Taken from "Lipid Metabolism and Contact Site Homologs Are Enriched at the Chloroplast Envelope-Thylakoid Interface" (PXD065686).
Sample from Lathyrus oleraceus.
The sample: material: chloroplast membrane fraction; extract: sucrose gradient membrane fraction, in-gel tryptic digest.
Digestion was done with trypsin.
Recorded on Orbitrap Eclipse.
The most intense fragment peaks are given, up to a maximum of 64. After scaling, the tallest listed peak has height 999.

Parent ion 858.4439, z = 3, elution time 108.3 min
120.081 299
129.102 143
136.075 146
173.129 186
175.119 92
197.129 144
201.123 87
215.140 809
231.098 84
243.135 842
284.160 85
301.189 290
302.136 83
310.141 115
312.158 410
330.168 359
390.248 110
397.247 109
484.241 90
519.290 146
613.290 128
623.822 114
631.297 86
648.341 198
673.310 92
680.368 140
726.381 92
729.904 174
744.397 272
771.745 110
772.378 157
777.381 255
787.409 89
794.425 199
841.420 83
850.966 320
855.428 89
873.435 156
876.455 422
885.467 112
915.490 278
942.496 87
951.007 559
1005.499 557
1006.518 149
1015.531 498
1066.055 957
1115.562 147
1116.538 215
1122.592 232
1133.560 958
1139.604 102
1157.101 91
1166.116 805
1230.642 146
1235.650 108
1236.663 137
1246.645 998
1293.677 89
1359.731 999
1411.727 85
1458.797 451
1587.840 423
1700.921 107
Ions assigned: 175.119 y1 | 390.248 y3 | 519.290 y4 | 648.341 y5 | 777.381 y6 | 876.455 y7 | 1005.499 y8 | 1133.560 y9 | 1246.645 y10 | 623.822 y10++ | 1359.731 y11 | 680.368 y11++ | 1458.797 y12 | 729.904 y12++ | 1587.840 y13 | 794.425 y13++ | 1700.921 y14 | 850.966 y14++ | 915.490 y15++ | 951.007 y16++ | 1015.531 y17++ | 1066.055 y18++ | 1122.592 y19++ | 1166.116 y20++ | 1230.642 y21++ | 243.135 b2 | 330.168 b3 | 744.397 b7 | 873.435 b8 | 1115.562 b10 | 1116.538 y9-NH3 | 942.496 y16-NH3++ | 1006.518 y17-H2O++ | 1157.101 y20-H2O++ | 312.158 b3-H2O | 726.381 b7-H2O | 855.428 b8-H2O | 215.140 a2 | 231.098 internal TE | 302.136 internal TEA
ID: LESLTEAELEVLLQEVEEEKSR [confident]
Modified residues: none
Molecular formula: C110H185N27O43
Bonds covered: 20 of 21
From protein: Uncharacterized protein (KIW84_070030, A0A9D4ZRL5)
Location: 171-192
Observed mass: 2572.310 Da
Order taken from the database: K20-S21